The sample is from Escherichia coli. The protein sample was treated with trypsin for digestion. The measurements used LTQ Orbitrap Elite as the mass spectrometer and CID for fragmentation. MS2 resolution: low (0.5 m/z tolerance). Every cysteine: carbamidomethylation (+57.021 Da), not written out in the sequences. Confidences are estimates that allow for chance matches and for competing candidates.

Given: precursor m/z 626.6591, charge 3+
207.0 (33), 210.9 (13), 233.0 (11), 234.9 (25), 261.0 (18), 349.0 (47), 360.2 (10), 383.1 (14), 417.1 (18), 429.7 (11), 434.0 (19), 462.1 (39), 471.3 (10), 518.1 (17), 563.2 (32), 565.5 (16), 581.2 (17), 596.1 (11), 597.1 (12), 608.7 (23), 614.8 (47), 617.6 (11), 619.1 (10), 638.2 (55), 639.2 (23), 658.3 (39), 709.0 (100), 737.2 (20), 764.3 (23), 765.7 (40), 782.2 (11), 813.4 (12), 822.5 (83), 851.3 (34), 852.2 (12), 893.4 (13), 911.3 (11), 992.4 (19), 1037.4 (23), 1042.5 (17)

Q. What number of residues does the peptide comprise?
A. Number of residues: 16.

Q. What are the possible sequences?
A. AYNLTSVRDPNEMLVR
Probability: 99%

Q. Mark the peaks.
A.
  709.0 y12++
  822.5 y14++
  614.8 y10++
  349.0 b3
  765.7 y13++
  462.1 b4
  658.3 y11++
  207.0 a2
  563.2 b5
  234.9 b2
  737.2 b13-H2O++
  518.1 y4
  565.5 y9++
  813.4 y14-H2O++
  429.7 y7++

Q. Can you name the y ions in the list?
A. y4, y7, y9, y10, y11, y12, y13 and y14.

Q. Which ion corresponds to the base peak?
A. The peak at m/z 709.0 comes from y12++, that is, the last 12 residues (TSVRDPNEMLVR), charge 2+.

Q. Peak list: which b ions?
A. b2, b3, b4 and b5.

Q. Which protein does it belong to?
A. Ribosomal RNA small subunit methyltransferase G (rsmG, P0A6U7), residues 37 to 52.